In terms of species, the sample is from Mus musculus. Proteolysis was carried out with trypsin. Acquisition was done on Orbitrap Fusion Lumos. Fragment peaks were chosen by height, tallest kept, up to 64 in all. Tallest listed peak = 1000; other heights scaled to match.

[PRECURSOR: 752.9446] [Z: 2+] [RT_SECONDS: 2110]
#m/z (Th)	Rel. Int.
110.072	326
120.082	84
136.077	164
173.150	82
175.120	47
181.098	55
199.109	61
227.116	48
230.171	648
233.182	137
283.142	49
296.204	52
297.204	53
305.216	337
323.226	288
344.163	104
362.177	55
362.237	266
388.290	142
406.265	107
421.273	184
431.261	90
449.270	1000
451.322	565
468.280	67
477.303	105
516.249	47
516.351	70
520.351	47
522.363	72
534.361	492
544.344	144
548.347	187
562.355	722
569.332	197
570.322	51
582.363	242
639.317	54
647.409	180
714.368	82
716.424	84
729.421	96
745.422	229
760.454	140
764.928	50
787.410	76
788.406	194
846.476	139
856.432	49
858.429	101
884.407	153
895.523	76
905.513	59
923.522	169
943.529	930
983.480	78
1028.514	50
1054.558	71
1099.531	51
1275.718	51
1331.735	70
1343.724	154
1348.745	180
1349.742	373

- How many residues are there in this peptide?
  The peptide is 8 residues long.

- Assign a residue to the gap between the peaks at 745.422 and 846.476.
  Gap: 101.054 | Match: threonine (T) | Residue mass: 101.048

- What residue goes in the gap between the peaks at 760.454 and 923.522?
  The spacing of 163.068 matches tyrosine (Y), whose residue mass is 163.063.

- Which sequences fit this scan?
  1) [+304.2071]-GSIPTYMK[+304.2071], firm

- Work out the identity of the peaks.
  136.077: imm. Y, 181.098: internal PT-H2O, 199.109: internal PT, 305.216: tag ion, 362.237: b1, 421.273: a2, 431.261: b2-H2O, 449.270: b2, 451.322: y1, 534.361: a3, 544.344: b3-H2O, 562.355: b3, 582.363: y2, 745.422: y3, 760.454: b5, 846.476: y4, 895.523: a6, 905.513: b6-H2O, 923.522: b6, 943.529: y5, 1054.558: b7

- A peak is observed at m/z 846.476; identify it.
  The peak at m/z 846.476 belongs to y4, i.e. the last 4 residues (TYMK), charge 1+.

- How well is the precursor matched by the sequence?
  The computed m/z is 752.9381; the error is therefore +8.6 ppm.

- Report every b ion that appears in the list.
  b1, b2, b3, b5, b6 and b7.